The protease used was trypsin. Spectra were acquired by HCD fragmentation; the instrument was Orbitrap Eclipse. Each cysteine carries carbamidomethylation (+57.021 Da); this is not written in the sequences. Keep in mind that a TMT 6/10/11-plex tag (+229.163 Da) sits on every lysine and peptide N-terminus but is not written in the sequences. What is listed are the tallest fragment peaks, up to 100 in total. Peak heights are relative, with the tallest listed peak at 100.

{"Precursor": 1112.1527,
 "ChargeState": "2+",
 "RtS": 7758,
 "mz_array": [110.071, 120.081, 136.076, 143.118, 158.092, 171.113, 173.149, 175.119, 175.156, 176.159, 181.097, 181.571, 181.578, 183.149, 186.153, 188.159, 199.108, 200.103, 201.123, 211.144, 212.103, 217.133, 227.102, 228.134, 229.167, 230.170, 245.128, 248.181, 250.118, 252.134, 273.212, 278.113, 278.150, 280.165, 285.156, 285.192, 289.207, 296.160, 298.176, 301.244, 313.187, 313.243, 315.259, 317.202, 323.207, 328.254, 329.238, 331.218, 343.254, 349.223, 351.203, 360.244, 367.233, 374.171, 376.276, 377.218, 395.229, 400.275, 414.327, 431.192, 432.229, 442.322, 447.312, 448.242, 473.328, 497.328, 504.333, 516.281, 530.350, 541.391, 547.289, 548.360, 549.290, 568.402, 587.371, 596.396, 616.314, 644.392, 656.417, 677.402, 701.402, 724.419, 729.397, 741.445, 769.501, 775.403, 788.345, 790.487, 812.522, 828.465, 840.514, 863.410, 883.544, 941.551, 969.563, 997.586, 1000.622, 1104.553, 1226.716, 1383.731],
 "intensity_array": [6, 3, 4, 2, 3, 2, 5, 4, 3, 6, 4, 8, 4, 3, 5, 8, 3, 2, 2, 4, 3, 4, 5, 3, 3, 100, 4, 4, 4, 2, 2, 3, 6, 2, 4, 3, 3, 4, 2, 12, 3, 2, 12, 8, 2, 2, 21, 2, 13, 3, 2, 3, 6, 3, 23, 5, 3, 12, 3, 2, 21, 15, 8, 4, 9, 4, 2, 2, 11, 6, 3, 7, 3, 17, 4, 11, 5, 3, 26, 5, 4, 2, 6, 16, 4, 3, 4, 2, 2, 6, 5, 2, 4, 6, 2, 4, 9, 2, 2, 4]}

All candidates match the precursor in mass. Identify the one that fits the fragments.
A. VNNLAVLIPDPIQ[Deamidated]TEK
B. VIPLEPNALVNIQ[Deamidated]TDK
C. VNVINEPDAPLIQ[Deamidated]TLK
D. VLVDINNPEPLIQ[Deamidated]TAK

D, peptide VLVDINNPEPLIQ[Deamidated]TAK.

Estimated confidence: 99%
Fragment assignments: whole tag at 230.170, a1 at 301.244, b1 at 329.238, y1 at 376.276, a2 at 414.327, b2 at 442.322, y2 at 447.312, y3-H2O at 530.350, b3 at 541.391, y3 at 548.360, b4 at 656.417, y4 at 677.402, b5 at 769.501, y5 at 790.487, b6 at 883.544, b7 at 997.586, y7 at 1000.622, y9 at 1226.716